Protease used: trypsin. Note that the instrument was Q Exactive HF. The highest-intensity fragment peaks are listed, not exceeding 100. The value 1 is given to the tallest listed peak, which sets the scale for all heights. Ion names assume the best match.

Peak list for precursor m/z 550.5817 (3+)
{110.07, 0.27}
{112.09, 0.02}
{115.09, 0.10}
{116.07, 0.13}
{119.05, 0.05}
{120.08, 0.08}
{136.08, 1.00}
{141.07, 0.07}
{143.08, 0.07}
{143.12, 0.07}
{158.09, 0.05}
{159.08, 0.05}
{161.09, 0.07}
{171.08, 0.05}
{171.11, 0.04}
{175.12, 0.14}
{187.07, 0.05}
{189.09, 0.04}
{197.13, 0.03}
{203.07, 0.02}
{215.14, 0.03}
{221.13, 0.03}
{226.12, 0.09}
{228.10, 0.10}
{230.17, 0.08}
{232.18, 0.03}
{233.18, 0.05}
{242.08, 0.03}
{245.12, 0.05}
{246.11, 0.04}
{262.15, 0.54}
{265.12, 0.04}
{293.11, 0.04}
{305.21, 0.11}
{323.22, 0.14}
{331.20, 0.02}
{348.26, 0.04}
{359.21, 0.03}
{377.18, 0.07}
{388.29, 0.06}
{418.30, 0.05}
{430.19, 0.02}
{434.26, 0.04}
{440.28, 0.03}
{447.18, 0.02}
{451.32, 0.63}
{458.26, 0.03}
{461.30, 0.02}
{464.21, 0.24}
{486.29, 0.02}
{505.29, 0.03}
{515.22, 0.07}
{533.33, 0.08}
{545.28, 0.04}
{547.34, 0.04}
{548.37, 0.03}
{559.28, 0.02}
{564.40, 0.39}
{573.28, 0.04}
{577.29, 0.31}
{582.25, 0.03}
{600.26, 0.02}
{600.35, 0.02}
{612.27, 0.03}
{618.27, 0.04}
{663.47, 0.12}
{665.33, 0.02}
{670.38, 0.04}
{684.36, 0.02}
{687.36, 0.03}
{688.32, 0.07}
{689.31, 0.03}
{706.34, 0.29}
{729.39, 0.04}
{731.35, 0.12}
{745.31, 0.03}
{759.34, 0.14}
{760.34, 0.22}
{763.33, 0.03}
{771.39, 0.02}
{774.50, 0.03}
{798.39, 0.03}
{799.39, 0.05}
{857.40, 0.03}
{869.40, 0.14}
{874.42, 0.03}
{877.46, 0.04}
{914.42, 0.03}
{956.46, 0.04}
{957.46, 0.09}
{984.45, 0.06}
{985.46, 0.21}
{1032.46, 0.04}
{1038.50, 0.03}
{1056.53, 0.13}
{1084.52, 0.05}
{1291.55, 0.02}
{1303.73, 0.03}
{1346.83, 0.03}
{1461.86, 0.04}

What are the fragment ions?
136.08 = imm(Y); 262.15 = y2; 577.29 = y5; 706.34 = y6; 464.21 = y4; 869.40 = y7; 175.12 = y1; 228.10 = b3-H2O; 688.32 = y6-H2O; 161.09 = a2; 377.18 = y3; 158.09 = y1-NH3; 245.12 = y2-NH3; 171.08 = b2-H2O; 189.09 = b2; 1032.46 = y8; 246.11 = b3; 618.27 = b7; 689.31 = y6-NH3; 763.33 = b8-H2O; 112.09 = imm(R-NH3); 559.28 = y5-H2O; 600.26 = b7-H2O; 447.18 = y4-NH3; 1291.55 = y11

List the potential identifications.
STGLGSDYYELSDSR [0.99]

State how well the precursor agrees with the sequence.
With a calculated m/z of 550.5812, the error comes to +1.0 ppm.

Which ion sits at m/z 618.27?
The ion b7 accounts for m/z 618.27: the first 7 residues (STGLGSD), charge 1+.

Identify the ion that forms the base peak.
That peak, m/z 136.08, is imm(Y): the immonium ion of tyrosine.